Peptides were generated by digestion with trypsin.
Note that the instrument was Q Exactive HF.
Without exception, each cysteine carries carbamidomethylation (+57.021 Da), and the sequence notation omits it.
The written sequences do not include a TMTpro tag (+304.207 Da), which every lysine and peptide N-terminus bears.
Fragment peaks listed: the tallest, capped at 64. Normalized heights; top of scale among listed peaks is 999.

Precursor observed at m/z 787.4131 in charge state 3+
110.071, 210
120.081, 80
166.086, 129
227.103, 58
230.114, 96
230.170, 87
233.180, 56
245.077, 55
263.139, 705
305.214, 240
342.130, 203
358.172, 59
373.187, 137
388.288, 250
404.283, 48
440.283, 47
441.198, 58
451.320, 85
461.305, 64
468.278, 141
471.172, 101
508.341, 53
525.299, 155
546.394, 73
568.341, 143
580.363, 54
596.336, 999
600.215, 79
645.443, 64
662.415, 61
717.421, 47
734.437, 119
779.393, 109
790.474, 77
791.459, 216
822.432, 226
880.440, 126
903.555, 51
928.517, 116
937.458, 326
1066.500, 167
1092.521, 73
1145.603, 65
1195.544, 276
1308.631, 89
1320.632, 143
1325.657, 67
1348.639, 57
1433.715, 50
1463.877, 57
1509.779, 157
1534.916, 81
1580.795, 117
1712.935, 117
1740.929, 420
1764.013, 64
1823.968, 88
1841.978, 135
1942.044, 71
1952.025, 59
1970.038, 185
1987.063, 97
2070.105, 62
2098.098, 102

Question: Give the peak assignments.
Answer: 120.081 immonium F, 166.086 y1, 227.103 int(PE), 230.114 int(TQ), 245.077 int(ED), 263.139 y2, 305.214 tag ion, 342.130 int(PED), 358.172 int(TQQ), 373.187 y3-H2O, 440.283 a1, 468.278 b1, 471.172 int(PEDE), 525.299 b2, 546.394 int(LK), 568.341 a3, 596.336 b3, 600.215 int(PEDEE), 662.415 int(KTQ), 790.474 int(KTQQ), 822.432 b5, 937.458 b6, 1066.500 b7, 1195.544 b8, 1308.631 b9, 1712.935 a10, 1740.929 b10, 1823.968 b11-H2O, 1841.978 b11, 1942.044 a12, 1952.025 b12-H2O, 1970.038 b12, 2070.105 a13, 2098.098 b13

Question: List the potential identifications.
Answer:
  YGAPEDEELKTQQPF 99%

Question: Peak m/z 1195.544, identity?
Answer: The ion at m/z 1195.544 is b8, corresponding to the first 8 residues (YGAPEDEE), charge 1+.

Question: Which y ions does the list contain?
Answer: y1 and y2.